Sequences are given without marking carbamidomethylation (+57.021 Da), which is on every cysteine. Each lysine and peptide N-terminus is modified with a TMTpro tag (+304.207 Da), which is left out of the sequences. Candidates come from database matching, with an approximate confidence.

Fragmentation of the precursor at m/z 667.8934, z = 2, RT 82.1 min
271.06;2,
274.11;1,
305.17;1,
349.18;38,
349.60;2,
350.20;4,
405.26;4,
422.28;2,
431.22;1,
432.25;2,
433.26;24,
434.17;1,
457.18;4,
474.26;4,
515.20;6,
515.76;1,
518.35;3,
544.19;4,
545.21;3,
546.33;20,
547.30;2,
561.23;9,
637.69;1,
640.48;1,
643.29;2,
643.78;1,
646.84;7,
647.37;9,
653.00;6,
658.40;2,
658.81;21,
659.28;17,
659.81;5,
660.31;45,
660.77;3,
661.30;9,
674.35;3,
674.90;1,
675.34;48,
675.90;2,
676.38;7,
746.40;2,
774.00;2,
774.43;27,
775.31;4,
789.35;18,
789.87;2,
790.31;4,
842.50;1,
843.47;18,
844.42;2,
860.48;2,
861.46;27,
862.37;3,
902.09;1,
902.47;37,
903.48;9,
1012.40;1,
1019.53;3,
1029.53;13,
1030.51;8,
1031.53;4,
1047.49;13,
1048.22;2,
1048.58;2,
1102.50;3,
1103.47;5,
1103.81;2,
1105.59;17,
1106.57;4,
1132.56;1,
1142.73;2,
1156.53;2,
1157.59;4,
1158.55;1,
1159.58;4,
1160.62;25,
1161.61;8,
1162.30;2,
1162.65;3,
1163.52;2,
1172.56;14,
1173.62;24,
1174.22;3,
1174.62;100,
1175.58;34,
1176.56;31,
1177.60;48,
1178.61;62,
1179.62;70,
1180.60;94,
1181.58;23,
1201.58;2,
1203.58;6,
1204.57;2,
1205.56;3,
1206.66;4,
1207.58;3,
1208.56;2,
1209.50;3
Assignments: 474.26 -> y3+, 561.23 -> y4+, 660.31 -> y5+, 789.35 -> y6+, 902.47 -> y7+, 433.26 -> b1+, 546.33 -> b2+, 675.34 -> b3+, 774.43 -> b4+, 861.46 -> b5+, 1047.49 -> b6+, 1160.62 -> b7+, 271.06 -> y2-NH3+, 457.18 -> y3-NH3+, 544.19 -> y4-NH3+, 843.47 -> b5-H2O+, 1029.53 -> b6-H2O+, 405.26 -> a1+, 518.35 -> a2+, 647.37 -> a3+, 1019.53 -> a6+, 658.81 -> prec-H2O++, 434.17 -> b1+ isotope, 547.30 -> b2+ isotope, 775.31 -> b4+ isotope, 862.37 -> b5+ isotope, 903.48 -> y7+ isotope, 1161.61 -> b7+ isotope
Top hit: QIEVSWLR - near certain
Formula: C55[13C]7H100N14[15N]2O16
Error: +3.3 ppm
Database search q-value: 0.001

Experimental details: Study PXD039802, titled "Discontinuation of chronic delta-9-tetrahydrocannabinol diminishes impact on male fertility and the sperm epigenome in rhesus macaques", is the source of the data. The sample was obtained from Macaca mulatta. Experimental condition: run type: fraction series; material: seminal fluid; mixed conditions: pre-THC, moderate THC, heavy THC and post-discontinuation samples plus pooled reference. For digestion, trypsin was used. Instrument = Orbitrap Fusion. Fragments were measured at unit resolution, so match them within 0.5 m/z.